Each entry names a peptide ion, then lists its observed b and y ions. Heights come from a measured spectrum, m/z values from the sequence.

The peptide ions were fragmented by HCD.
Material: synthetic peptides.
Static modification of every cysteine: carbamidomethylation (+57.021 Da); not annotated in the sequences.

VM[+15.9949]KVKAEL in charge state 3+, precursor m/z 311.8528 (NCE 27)
BEGIN PEAKS
132.102 : 999 (y(1))
247.111 : 196 (b(2))
337.207 : 203 (b(6)++)
375.206 : 436 (b(3))
401.728 : 353 (b(7)++)
417.741 : 267 (y(7)++)
460.277 : 248 (y(4))
474.274 : 146 (b(4))
559.345 : 307 (y(5))
END PEAKS

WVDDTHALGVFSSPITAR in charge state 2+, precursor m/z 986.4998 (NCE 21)
BEGIN PEAKS
175.119 : 251 (y(1))
516.209 : 189 (b(4))
557.341 : 498 (y(5))
644.373 : 160 (y(6))
678.375 : 182 (y(13)++)
728.899 : 541 (y(14)++)
731.405 : 317 (y(7))
754.315 : 262 (b(6))
786.412 : 288 (y(15)++)
825.353 : 487 (b(7))
843.926 : 654 (y(16)++)
878.473 : 739 (y(8))
893.460 : 182 (y(17)++)
938.437 : 850 (b(8))
995.458 : 269 (b(9))
1034.563 : 999 (y(10))
1094.526 : 638 (b(10))
1147.647 : 645 (y(11))
1218.684 : 446 (y(12))
1241.595 : 182 (b(11))
1328.627 : 129 (b(12))
1355.743 : 216 (y(13))
1415.659 : 170 (b(13))
1456.791 : 131 (y(14))
END PEAKS

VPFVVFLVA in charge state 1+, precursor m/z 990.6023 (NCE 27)
BEGIN PEAKS
344.197 : 768 (b(3))
443.265 : 999 (b(4))
542.334 : 690 (b(5))
689.402 : 785 (b(6))
802.486 : 999 (b(7))
901.555 : 547 (b(8))
END PEAKS